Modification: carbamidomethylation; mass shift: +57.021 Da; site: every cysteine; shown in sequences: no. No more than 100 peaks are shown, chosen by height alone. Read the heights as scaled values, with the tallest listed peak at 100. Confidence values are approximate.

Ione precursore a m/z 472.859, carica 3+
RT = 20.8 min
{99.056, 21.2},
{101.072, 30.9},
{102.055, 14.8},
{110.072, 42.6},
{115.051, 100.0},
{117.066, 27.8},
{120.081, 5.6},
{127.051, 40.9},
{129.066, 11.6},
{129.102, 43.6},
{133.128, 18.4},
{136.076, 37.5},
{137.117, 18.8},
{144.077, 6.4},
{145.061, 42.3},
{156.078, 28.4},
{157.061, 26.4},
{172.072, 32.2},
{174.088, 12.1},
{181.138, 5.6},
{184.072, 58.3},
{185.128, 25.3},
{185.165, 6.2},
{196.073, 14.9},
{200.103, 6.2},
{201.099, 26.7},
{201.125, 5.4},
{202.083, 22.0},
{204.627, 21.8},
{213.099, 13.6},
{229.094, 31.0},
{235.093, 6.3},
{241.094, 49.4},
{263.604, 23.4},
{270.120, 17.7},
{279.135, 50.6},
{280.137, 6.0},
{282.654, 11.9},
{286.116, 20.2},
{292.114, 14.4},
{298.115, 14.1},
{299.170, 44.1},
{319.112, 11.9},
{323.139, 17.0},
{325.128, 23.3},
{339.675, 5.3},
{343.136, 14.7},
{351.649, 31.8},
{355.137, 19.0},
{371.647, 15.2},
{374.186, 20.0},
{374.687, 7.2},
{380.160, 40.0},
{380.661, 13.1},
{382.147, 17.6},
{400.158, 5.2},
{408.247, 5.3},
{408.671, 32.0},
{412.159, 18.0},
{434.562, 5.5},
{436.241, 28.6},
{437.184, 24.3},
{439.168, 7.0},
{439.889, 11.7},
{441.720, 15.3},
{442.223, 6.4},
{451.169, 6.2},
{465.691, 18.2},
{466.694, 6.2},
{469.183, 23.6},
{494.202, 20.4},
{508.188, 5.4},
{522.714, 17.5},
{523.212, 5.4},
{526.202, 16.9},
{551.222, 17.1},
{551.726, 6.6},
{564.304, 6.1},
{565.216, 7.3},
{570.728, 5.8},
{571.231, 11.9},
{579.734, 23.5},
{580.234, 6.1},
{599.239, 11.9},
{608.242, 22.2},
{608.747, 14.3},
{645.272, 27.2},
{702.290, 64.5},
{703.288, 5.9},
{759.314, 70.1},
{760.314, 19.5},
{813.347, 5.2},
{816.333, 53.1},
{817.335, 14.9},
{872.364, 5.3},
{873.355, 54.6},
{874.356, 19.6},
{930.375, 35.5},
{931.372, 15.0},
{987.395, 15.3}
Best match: GSGGGGGGGGGGGQGGTDPA, probability 90%
Modified residues: none | Share of listed intensity explained: 20% | Bonds covered: 7 of 19 | Observed mass: 1415.555 Da | Residues the ladder does not order: G1-G7, Q14-A20
Interpreted peaks: 117.066 -> a2, 645.272 -> y7, 702.290 -> y8, 703.288 -> y8 isotope, 759.314 -> y9, 760.314 -> y9 isotope, 816.333 -> y10, 817.335 -> y10 isotope, 873.355 -> y11, 874.356 -> y11 isotope, 930.375 -> y12, 931.372 -> y12 isotope, 987.395 -> y13

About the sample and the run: The analysed material came from Homo sapiens. Ion dissociation was performed by HCD.